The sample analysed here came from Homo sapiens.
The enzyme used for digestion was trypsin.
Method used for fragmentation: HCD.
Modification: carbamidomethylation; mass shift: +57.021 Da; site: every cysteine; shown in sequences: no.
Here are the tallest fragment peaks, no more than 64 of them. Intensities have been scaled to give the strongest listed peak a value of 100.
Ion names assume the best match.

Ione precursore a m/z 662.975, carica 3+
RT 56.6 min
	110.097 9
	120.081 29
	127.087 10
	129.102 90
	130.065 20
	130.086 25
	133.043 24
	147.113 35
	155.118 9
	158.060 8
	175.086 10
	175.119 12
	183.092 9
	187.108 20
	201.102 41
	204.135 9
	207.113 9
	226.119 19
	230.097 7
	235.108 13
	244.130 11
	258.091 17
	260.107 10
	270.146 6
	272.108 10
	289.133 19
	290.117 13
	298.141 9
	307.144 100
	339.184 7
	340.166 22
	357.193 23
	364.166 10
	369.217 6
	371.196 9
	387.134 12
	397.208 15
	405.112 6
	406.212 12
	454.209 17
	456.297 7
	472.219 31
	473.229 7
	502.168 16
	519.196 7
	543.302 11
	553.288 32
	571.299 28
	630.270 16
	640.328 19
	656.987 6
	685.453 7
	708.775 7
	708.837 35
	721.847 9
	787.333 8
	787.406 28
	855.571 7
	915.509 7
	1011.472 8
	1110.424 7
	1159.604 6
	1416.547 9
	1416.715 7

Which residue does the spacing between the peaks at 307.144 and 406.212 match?
The step is 99.068; valine (V) has residue mass 99.068 and matches it.

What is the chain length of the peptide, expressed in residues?
15 residues in total.

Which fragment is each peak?
y1 +K 147.113, y2 +C 307.144, y3 +V 406.212, b2 +[Acetyl]-WK 357.193, b3 +D 472.219, y1-H2O 129.102, y1-NH3 130.086, y2-H2O 289.133, y2-NH3 290.117, b2-H2O 339.184, b2-NH3 340.166, b3-H2O 454.209, a1 201.102, int(PCE) 387.134, immonium F 120.081, immonium C(cam) 133.043

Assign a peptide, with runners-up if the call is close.
[Acetyl]-WKDVPCEDKFSFVCK (confidence 0.99)

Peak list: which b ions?
b2 and b3.

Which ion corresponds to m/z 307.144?
The ion at m/z 307.144 is y2, corresponding to the last 2 residues (CK), charge 1+.

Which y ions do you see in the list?
y1, y2 and y3.